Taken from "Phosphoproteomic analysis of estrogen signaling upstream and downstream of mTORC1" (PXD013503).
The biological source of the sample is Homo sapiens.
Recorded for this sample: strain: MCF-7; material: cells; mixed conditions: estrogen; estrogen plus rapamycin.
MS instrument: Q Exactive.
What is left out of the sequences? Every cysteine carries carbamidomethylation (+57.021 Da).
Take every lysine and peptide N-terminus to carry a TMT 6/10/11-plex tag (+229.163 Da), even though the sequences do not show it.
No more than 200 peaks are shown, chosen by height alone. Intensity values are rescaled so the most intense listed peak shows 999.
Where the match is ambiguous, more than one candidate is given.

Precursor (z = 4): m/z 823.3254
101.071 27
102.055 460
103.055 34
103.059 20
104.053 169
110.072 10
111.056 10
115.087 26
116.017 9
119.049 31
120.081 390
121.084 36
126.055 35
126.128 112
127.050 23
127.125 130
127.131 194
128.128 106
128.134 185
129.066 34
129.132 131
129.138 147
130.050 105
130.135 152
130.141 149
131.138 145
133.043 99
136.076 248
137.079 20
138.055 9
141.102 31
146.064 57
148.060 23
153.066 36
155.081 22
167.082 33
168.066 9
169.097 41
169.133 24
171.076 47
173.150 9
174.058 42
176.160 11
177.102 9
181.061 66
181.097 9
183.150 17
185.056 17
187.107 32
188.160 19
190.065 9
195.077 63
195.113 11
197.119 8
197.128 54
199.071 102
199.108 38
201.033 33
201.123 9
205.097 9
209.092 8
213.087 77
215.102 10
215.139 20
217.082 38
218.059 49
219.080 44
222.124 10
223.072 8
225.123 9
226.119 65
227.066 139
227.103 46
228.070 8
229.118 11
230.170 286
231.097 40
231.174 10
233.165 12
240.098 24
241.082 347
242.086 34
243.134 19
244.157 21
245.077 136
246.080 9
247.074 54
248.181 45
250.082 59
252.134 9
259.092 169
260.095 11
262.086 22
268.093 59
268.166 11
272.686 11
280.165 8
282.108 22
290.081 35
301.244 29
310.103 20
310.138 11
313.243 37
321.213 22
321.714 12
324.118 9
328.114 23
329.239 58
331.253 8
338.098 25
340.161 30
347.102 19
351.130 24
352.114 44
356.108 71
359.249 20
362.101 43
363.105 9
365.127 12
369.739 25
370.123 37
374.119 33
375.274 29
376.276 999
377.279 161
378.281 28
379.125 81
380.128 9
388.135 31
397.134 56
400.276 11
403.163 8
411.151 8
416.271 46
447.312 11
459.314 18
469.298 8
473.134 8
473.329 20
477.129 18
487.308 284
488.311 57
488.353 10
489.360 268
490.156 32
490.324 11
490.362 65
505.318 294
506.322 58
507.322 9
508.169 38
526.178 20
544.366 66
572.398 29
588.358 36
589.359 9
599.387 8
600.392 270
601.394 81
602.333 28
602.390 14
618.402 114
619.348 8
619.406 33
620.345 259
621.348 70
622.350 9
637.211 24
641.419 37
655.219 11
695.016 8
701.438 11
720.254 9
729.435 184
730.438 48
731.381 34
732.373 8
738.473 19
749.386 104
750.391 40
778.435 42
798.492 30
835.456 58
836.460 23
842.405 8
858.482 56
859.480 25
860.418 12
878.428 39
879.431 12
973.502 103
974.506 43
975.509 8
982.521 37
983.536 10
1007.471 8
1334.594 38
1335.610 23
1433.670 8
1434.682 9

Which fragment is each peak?
ion	m/z
y1 +K	376.28
y2 +E	505.32
y3 +D	620.35
y4 +E	749.39
y5 +E	878.43
y6 +E	1007.47
b1 +V	329.24
b2 +S	416.27
b3 +A	487.31
b4 +L	600.39
b5 +E	729.44
b6 +E	858.48
b7 +D	973.50
b10 +MDD	1334.59
b11 +V	1433.67
y1-NH3	359.25
y2-H2O++	244.16
y3-H2O	602.33
y4-H2O	731.38
y5-H2O	860.42
b3-H2O	469.30
a1	301.24
a3	459.31
a4	572.40
a5	701.44
internal EED-H2O	356.11
internal DMD	362.10
internal EEE-H2O	370.12
internal EED	374.12
internal EEE	388.14
internal DMDD	477.13
Imm-E	102.06
Imm-M	104.05
cleaved tag	230.17
tag reporter	126.13
tag reporter	127.13
tag reporter	127.13
tag reporter	128.13
tag reporter	128.13
tag reporter	129.13
tag reporter	129.14
tag reporter	130.14
tag reporter	130.14
tag reporter	131.14
Imm-E isotope	103.06
cleaved tag isotope	231.17
internal DMD isotope	363.11
y1 isotope	377.28
y1 2nd isotope	378.28
b3 isotope	488.31
y2 isotope	506.32
y2 2nd isotope	507.32
b4 isotope	601.39
b4 2nd isotope	602.39
y3 isotope	621.35
y3 2nd isotope	622.35
b5 isotope	730.44
y4-H2O isotope	732.37
y4 isotope	750.39
b6 isotope	859.48
y5 isotope	879.43
b7 isotope	974.51
b7 2nd isotope	975.51
b10 isotope	1335.61
b11 isotope	1434.68

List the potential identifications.
VSALEEDMDDVES[+79.9663]S[+79.9663]EEEEEEDEK
Certainty: 90%

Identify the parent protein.
Pre-mRNA-splicing factor 38A (PRPF38A, Q8NAV1), residues 181 to 203.

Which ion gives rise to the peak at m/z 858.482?
The signal at m/z 858.482 is annotated b6: the first 6 residues (VSALEE), charge 1+.

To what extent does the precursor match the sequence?
Calculated m/z 823.3304 implies an error of -6.0 ppm.

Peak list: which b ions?
b1, b2, b3, b4, b5, b6, b7, b10 and b11.